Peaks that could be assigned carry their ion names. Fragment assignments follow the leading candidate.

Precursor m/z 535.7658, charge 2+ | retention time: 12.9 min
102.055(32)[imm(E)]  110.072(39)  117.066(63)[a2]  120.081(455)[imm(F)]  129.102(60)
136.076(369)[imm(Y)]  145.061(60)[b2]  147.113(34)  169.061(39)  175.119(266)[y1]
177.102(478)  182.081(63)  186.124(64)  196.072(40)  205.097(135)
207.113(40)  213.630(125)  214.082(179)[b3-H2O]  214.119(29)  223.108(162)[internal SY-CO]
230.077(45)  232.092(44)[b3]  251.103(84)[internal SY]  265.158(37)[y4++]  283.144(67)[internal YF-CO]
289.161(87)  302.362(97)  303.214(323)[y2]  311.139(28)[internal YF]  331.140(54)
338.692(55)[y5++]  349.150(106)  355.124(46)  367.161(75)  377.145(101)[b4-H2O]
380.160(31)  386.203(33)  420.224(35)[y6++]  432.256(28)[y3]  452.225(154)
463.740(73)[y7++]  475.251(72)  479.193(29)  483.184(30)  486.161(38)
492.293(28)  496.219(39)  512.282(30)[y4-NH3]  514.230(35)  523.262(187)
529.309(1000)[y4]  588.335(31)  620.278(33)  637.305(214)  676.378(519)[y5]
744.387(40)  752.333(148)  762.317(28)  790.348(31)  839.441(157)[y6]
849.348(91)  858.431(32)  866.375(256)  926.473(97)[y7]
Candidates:
1) GSSYFPEKR, high
Calculated mass: 1069.5193 Da; Explained intensity: 57%; Backbone bonds with an ion: 7 of 8; Species: Legionella pneumophila; Order not shown by the fragments: G1-S2
Probable co-eluting peptide: GFNDNAYNR (2+, m/z 535.74): 205.097 -> b2, 289.161 -> y2, 452.225 -> y3, 523.262 -> y4, 637.305 -> y5, 752.333 -> y6, 866.375 -> y7

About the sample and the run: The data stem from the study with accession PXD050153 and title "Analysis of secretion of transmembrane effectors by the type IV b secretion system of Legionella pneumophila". Source organism: Legionella pneumophila. Proteins were subjected to digestion with trypsin. Spectra were acquired by HCD fragmentation; the instrument was Q Exactive.